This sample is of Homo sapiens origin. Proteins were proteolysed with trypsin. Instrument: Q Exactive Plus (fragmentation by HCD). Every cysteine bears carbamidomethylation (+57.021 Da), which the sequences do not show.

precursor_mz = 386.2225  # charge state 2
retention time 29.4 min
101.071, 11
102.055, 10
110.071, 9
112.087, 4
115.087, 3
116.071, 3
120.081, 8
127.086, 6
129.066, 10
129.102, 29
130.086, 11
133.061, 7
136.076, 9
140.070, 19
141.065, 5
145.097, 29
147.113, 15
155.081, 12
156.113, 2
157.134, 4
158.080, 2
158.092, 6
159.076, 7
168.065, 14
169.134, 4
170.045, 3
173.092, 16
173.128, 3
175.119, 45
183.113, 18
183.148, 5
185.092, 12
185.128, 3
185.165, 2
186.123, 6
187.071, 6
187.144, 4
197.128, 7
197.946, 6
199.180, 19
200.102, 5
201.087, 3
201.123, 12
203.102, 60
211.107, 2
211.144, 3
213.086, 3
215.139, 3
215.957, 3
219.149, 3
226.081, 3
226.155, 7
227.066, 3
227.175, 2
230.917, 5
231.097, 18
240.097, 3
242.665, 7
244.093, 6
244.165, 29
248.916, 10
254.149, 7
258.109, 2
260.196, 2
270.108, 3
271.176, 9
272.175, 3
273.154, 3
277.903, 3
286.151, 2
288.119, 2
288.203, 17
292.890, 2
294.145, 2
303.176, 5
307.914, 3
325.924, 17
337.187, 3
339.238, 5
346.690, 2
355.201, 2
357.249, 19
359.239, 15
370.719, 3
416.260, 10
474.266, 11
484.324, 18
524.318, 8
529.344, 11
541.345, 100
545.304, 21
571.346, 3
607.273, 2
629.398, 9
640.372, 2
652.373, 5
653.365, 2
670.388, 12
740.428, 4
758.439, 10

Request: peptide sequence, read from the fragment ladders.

The 2+ precursor ion, m/z 386.2225, has neutral mass 770.430 Da.

y ions, from the C-terminus, starting at water plus a proton (19.018):
y1 175.119: +156.101 = R
y2 288.203: +113.084 = L/I
y4 484.324: +196.121 = a mass that would fit P + V
y5 541.345: +57.021 = G
y6 670.388: +129.043 = E
Between the last y ion and the whole peptide (MH+): 101.05 = T

b ladder (N-terminus first), start = proton (1.007):
b2 231.097: +230.090 = a mass that would fit E + T, or M + V
b3 288.119: +57.022 = G

From these steps alone: TEG[gap 196.121]LR. Each L may be isoleucine.

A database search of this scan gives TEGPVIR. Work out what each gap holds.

Gap 196.121 -> PV (196.121)
Its calculated mass is 770.429 Da, and the precursor gives 770.430.

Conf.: 99%
Peak annotations:
102.06 immonium E
112.09 immonium R-NH3
158.09 y1-NH3
175.12 y1
203.10 a2
213.09 b2-H2O
231.10 b2
242.67 y4++
254.15 internal GPV
270.11 b3-H2O
271.18 y5++
288.12 b3
288.20 y2
484.32 y4
524.32 y5-NH3
541.35 y5
652.37 y6-H2O
653.37 y6-NH3
670.39 y6